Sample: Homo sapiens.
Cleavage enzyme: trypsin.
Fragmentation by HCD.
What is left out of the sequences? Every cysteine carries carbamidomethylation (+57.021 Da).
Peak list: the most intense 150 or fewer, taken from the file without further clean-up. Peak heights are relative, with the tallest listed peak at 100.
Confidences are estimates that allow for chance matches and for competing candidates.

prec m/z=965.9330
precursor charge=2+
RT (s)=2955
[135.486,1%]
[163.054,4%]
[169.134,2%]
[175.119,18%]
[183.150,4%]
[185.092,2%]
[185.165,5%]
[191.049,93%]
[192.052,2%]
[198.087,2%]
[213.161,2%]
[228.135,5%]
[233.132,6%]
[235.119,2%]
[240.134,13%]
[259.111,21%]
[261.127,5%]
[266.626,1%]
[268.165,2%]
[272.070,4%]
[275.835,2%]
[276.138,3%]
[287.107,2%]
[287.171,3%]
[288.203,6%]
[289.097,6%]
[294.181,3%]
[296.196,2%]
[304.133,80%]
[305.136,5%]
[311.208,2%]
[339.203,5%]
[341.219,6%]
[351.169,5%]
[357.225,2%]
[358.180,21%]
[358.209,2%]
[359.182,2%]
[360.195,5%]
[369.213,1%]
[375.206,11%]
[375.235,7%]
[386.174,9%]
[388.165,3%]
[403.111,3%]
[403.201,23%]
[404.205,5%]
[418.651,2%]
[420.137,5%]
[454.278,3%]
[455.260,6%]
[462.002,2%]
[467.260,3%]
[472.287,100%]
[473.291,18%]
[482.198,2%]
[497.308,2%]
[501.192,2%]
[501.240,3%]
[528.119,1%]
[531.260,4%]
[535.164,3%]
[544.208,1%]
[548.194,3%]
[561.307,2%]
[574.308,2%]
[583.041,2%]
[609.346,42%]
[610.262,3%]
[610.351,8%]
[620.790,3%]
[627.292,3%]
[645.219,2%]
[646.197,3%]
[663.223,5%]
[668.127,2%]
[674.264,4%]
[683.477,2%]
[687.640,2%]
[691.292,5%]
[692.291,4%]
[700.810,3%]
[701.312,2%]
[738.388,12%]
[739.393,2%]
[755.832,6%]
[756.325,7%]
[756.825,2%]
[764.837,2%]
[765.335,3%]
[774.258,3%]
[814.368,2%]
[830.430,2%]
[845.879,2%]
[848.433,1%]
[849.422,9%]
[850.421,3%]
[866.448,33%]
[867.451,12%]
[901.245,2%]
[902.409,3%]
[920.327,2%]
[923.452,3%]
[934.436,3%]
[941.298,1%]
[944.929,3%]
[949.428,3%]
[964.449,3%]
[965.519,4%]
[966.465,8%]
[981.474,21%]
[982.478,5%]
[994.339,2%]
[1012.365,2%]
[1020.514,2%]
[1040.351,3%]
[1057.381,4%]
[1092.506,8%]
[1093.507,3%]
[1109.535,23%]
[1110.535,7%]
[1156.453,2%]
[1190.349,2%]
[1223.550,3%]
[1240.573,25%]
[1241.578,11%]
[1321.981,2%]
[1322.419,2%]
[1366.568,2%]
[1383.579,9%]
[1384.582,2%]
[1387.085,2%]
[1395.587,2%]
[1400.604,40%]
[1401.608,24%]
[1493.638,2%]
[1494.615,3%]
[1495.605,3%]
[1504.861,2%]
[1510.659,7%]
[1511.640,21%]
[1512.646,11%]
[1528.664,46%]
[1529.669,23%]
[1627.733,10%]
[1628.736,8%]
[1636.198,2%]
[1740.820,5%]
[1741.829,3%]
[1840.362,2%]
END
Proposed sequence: (carb)-M(ox)LVQCMQDQEHPSIR
Posterior probability: 99%
Formula: C77H127N25O27S3
Monoisotopic mass: 1929.8495 Da
Backbone bonds with an ion: 14 of 14
Protein match: Importin-5 (IPO5, O00410)
Protein positions: 176-190
Protein's organism: Homo sapiens
Observed mass: 1929.851 Da
What each peak is:
163.054  a1
175.119  y1
185.092  internal PS
185.165  internal LV-CO
191.049  b1
192.052  b1 13C
213.161  internal LV
228.135  internal VQ
235.119  internal HP
240.134  b2-CH4SO
276.138  a2
288.203  y2
289.097  internal QC
304.133  b2
305.136  b2 13C
339.203  b3-CH4SO
341.219  internal LVQ
357.225  y3-H2O
358.209  y3-NH3
375.206  a3
375.235  y3
388.165  internal VQC
403.201  b3
404.205  b3 13C
420.137  internal QCM
454.278  y4-H2O
455.260  y4-NH3
467.260  b4-CH4SO
472.287  y4
473.291  y4 13C
501.192  internal QDQE
531.260  b4
535.164  internal CMQD
548.194  internal QCMQ
609.346  y5
610.351  y5 13C
620.790  y10++
627.292  b5-CH4SO
674.264  b5-NH3
691.292  b5
692.291  b5 13C
700.810  y11++
701.312  y11++ 13C
738.388  y6
739.393  y6 13C
755.832  y12-H2O++
756.325  y12-NH3++
756.825  y12-NH3++ 13C
764.837  y12++
765.335  y12++ 13C
814.368  y13++
848.433  y7-H2O
849.422  y7-NH3
850.421  y7-NH3 13C
866.448  y7
867.451  y7 13C
981.474  y8
982.478  y8 13C
1092.506  y9-NH3
1093.507  y9-NH3 13C
1109.535  y9
1110.535  y9 13C
1223.550  y10-NH3
1240.573  y10
1241.578  y10 13C
1383.579  y11-NH3
1384.582  y11-NH3 13C
1400.604  y11
1401.608  y11 13C
1510.659  y12-H2O
1511.640  y12-NH3
1512.646  y12-NH3 13C
1528.664  y12
1529.669  y12 13C
1627.733  y13
1628.736  y13 13C
1740.820  y14
1741.829  y14 13C